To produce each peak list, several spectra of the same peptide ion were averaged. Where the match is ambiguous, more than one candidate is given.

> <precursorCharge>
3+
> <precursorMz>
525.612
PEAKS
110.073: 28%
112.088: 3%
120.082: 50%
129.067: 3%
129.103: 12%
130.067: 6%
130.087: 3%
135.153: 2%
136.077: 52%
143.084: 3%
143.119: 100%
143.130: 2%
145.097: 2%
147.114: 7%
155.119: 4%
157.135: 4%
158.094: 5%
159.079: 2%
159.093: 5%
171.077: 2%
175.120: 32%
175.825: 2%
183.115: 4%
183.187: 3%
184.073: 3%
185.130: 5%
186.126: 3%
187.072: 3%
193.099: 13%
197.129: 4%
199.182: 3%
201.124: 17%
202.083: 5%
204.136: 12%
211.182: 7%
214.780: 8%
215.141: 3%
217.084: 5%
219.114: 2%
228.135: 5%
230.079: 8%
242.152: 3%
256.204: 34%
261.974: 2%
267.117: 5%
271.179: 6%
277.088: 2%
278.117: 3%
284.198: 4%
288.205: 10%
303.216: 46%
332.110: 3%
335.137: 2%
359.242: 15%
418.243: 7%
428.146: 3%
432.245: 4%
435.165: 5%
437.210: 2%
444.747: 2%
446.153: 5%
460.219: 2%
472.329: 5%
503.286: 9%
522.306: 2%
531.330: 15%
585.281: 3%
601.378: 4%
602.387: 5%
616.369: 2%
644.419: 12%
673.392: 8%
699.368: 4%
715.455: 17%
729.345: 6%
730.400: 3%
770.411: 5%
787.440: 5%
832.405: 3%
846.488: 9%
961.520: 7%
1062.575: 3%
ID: [+57.0215]-LLNDTDMAIIDKR
Assignment confidence: 98%
PTMs: carbamidomethylation on the N-terminus; Backbone bonds with an ion: 10 of 12; Protein: Ribose-phosphate pyrophosphokinase (prs, P0A717); Position in protein: 183-195; Species: Escherichia coli; Order not shown by the fragments: L1-L2, N3-D4
Explained peaks: a1 143.119, y2 303.216, a2 256.204, y1 175.120, y6 715.455, y4 531.330, y5 644.419, y7 846.488, ND internal 230.079, y3 418.243, y8 961.520, b6 729.345, y1-NH3 158.094, AI internal 185.130, LN internal 228.135, NDTD internal 446.153, ND-CO internal 202.083, DT internal 217.084, b2 284.198, AI-CO internal 157.135, DTD internal 332.110, y9 1062.575, imm(R-NH3) 112.088

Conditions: Derived from Escherichia coli. Ions fragmented via HCD.